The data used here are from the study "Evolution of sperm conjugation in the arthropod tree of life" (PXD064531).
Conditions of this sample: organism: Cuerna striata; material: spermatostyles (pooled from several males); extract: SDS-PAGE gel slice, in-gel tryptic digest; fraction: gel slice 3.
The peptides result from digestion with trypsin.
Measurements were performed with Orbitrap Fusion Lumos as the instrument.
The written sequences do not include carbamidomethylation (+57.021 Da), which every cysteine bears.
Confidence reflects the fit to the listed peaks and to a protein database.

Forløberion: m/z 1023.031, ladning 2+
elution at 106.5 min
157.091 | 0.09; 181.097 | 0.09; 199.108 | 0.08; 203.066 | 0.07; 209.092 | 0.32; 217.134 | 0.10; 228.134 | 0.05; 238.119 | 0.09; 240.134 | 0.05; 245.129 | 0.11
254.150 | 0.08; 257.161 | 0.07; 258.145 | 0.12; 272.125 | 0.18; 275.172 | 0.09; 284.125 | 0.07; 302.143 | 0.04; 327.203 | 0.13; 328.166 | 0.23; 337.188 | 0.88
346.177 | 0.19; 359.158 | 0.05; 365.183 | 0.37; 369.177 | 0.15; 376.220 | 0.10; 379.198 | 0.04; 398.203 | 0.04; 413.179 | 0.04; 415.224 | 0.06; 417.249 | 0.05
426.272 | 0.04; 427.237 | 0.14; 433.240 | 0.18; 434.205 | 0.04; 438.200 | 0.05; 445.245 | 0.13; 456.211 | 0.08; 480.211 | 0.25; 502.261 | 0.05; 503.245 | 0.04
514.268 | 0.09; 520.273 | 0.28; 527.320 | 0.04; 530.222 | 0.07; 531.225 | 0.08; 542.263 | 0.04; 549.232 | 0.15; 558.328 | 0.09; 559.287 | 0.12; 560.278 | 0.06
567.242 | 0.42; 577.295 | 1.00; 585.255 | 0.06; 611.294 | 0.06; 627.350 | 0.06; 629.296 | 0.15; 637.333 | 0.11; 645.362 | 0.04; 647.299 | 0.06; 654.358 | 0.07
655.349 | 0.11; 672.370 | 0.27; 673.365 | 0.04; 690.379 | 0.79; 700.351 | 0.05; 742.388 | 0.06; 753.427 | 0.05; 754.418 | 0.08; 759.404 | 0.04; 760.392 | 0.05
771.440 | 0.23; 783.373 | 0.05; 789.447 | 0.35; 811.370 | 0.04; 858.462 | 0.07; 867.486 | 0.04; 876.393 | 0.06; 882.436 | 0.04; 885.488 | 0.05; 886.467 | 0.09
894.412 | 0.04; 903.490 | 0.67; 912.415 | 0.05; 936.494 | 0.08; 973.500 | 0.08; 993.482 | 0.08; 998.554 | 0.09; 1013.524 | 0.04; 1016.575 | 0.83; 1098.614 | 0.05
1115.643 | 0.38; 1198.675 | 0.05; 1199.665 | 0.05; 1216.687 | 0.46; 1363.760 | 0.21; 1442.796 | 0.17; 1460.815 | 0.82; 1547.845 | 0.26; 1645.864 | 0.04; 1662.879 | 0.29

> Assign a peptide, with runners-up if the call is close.
#1 EPGVDSPFTVLNVLGSGTQK, probability 0.99

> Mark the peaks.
{"a2": 199.108, "int. DS": 203.066, "b2-18": 209.092, "int. PF-28": 217.134, "int. LN": 228.134, "int. PF": 245.129, "int. PGV": 254.150, "y2-18": 257.161, "y2-17": 258.145, "int. GVD": 272.125, "y2": 275.172, "b3": 284.125, "int. VLN": 327.203, "int. PFT-18": 328.166, "int. PFT": 346.177, "int. GVDS": 359.158, "b4-18": 365.183, "int. PGVD": 369.177, "y3": 376.220, "int. VLNV": 426.272, "y4": 433.240, "int. PFTV": 445.245, "int. PGVDS": 456.211, "b5-18": 480.211, "y5-18": 502.261, "y5-17": 503.245, "y5": 520.273, "y11^2": 558.328, "y6-18": 559.287, "b6-18": 567.242, "y6": 577.295, "b6": 585.255, "y7-18": 672.370, "y7": 690.379, "y8-18": 771.440, "y8": 789.447, "b8-18": 811.370, "y9-18": 885.488, "y9-17": 886.467, "y9": 903.490, "b9-18": 912.415, "y10": 1016.575, "y11-17": 1098.614, "y11": 1115.643, "y12-18": 1198.675, "y12-17": 1199.665, "y12": 1216.687, "y13": 1363.760, "y14-18": 1442.796, "y14": 1460.815, "y15": 1547.845, "y16": 1662.879}

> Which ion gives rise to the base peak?
m/z 577.295 is assigned as y6, that is, the last 6 residues (GSGTQK), charge 1+.